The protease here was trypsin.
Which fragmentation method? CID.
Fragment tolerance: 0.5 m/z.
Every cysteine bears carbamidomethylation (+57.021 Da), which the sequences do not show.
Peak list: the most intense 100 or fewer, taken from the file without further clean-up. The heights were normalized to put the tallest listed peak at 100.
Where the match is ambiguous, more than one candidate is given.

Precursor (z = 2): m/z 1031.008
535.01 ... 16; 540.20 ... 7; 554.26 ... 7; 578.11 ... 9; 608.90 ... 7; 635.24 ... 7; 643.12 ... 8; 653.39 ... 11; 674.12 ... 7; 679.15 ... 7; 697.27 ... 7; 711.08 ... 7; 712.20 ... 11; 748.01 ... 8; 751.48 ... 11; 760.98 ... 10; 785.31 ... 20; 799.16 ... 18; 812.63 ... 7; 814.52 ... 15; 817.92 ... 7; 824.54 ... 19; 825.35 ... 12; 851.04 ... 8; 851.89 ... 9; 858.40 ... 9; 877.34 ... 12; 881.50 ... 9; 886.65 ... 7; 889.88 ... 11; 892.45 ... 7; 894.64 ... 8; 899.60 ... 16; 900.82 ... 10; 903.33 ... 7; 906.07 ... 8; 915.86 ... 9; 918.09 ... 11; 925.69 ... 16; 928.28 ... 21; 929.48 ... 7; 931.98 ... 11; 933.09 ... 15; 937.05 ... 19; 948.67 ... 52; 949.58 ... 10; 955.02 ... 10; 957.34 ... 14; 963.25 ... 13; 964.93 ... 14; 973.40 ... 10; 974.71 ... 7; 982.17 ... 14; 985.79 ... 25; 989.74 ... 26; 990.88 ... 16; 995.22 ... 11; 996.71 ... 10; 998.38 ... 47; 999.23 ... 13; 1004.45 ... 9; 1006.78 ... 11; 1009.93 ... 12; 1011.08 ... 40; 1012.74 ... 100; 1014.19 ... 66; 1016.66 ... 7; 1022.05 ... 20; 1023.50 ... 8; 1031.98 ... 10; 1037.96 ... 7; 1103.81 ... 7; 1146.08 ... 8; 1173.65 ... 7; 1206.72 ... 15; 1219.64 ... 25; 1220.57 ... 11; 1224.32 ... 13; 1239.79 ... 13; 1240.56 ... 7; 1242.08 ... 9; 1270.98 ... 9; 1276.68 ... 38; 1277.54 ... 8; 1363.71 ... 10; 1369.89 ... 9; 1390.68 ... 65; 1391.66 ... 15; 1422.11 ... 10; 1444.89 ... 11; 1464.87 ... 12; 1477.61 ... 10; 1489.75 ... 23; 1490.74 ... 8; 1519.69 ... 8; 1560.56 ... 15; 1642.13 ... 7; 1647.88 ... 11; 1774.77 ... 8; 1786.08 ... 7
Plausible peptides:
* STGPASAVNGPVPTIDASYEK: 99%
Theoretical neutral mass: 2060.0062 Da
Matched intensity: 23%
Cleavages seen: 9 of 20
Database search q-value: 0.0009
Order taken from the database: S1-T2, G3-A5, S6-A7, P11-V12, P13-I15, A17-K21
Assignments: {"712.20": "y(6)+", "1023.50": "y(9)+", "1219.64": "y(11)+", "1276.68": "y(12)+", "1390.68": "y(13)+", "1489.75": "y(14)+", "1647.88": "y(16)+", "824.54": "y(16)++", "937.05": "y(19)++", "785.31": "b(9)+", "1464.87": "b(16)+", "554.26": "b(7)-H2O+", "653.39": "b(8)-H2O+", "1022.05": "prec-H2O++", "1220.57": "y(11)+ M+1", "1277.54": "y(12)+ M+1", "1391.66": "y(13)+ M+1", "1490.74": "y(14)+ M+1"}